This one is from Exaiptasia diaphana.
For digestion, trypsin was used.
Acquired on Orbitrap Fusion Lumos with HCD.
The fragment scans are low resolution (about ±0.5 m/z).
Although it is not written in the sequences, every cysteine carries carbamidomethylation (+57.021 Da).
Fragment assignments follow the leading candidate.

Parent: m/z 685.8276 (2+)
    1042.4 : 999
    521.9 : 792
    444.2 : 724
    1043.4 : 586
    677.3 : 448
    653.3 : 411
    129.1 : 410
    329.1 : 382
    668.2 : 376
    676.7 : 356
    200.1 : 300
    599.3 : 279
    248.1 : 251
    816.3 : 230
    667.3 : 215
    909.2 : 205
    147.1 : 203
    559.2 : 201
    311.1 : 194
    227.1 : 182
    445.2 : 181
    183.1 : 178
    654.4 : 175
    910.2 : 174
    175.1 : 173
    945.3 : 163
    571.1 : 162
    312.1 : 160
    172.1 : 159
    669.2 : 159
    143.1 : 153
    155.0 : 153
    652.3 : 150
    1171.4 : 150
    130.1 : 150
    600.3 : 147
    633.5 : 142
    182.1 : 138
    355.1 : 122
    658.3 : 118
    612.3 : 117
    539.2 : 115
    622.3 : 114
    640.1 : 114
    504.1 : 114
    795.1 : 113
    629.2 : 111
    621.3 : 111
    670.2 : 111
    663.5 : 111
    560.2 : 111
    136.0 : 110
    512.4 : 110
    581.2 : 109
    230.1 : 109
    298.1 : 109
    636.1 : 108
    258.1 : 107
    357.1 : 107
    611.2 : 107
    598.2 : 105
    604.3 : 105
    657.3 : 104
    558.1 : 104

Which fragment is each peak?
147.1: y1 +K, 248.1: y2 +T, 444.2: y4 +PV, 559.2: y5 +D, 816.3: y7 +EQ, 945.3: y8 +E, 1042.4: y9 +P, 521.9: y9^2, 1171.4: y10 +E, 200.1: b2 +QA, 329.1: b3 +E, 129.1: y1-18, 230.1: y2-18, 182.1: b2-18, 183.1: b2-17, 311.1: b3-18, 667.3: b6-17, 172.1: a2, 676.7: prec-18^2, 445.2: y4 isotope, 1043.4: y9 isotope

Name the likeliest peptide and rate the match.
QAEPEEQDPVTK 0.99

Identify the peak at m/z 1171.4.
Peak m/z 1171.4 -> y10: the last 10 residues (EPEEQDPVTK), charge 1+.

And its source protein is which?
40S ribosomal protein S8 (A0A913YF48), residues 177 to 188.